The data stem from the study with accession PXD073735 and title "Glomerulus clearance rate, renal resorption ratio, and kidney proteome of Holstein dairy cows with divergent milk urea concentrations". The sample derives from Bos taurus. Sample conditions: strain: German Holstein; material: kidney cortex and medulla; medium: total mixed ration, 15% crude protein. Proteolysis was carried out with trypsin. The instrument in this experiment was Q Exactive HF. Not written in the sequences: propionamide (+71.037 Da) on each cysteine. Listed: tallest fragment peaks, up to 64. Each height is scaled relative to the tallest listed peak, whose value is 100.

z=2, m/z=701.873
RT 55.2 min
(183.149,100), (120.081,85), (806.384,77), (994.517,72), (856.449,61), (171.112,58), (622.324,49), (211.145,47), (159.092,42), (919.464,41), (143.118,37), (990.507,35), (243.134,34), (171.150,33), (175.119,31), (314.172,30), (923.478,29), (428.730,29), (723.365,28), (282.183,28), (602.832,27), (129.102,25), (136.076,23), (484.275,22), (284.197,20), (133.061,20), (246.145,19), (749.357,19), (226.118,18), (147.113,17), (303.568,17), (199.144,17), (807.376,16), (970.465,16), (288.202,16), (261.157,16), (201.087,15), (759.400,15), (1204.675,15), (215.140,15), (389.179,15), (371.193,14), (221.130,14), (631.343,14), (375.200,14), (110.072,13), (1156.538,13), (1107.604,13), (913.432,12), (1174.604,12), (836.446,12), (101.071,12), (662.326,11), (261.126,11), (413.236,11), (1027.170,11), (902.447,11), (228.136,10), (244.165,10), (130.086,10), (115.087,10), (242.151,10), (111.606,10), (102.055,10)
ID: AVLEALGSCLNNK (prob. 99%)
Mods: only the fixed ones
Chemical formula: C59H103N17O20S
Calculated monoisotopic mass: 1401.7286 Da
Share of listed intensity explained: 31%
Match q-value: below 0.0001
Protein's organism: Bos taurus
Labelled peaks:
147.113 → y1
261.157 → y2
375.200 → y3
662.326 → y5
749.357 → y6
806.384 → y7
919.464 → y8
990.507 → y9
171.112 → b2
284.197 → b3
413.236 → b4
484.275 → b5
129.102 → y1-H2O
130.086 → y1-NH3
902.447 → y8-NH3
143.118 → a2
242.151 → internal ALG
314.172 → internal LEA
371.193 → internal EALG
102.055 → imm E